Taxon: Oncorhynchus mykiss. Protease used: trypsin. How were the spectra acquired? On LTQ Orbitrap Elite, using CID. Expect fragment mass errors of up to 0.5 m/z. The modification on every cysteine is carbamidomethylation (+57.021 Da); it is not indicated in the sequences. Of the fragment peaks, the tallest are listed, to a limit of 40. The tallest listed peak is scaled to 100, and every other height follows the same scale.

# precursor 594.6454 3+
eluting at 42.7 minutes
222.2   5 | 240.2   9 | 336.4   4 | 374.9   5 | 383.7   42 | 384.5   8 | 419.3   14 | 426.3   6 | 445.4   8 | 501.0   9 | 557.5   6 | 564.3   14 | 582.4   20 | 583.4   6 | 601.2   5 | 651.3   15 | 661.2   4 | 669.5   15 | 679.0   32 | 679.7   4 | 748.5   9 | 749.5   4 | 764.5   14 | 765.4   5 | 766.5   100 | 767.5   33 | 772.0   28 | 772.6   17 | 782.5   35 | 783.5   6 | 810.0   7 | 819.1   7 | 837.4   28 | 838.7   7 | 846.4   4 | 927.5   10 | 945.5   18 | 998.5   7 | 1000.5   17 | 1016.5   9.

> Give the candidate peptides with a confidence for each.
#1 (-17.03)-QKGEGVSLYAPSHGLQK	secure, 99%

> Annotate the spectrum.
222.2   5 b2-H2O | 240.2   9 b2 | 336.4   4 ? | 374.9   5 ? | 383.7   42 ? | 384.5   8 ? | 419.3   14 y8^2 | 426.3   6 b4 | 445.4   8 y4 | 501.0   9 y9^2 | 557.5   6 ? | 564.3   14 b6-H2O or y5-H2O | 582.4   20 y5 or b6 | 583.4   6 ? | 601.2   5 ? | 651.3   15 b7-H2O or y6-H2O | 661.2   4 ? | 669.5   15 ? | 679.0   32 y13^2 | 679.7   4 ? | 748.5   9 y7-H2O | 749.5   4 ? | 764.5   14 b8-H2O | 765.4   5 ? | 766.5   100 y7 | 767.5   33 y7 iso1 | 772.0   28 y15^2 | 772.6   17 ? | 782.5   35 b8 | 783.5   6 b8 iso1 | 810.0   7 ? | 819.1   7 ? | 837.4   28 y8 | 838.7   7 ? | 846.4   4 ? | 927.5   10 b9-H2O | 945.5   18 b9 | 998.5   7 b10-H2O | 1000.5   17 y9 | 1016.5   9 b10.

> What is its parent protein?
Phosvitin (A0A8K9UXD9), residues 1494 to 1510; it is shared, with other genes numbering 15.

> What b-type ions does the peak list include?
b2, b4, b8, b9 and b10.

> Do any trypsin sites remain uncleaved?
The number of missed sites is 1: after K2.

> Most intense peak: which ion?
Assignment for m/z 766.5: y7, i.e. the last 7 residues (PSHGLQK), charge 1+.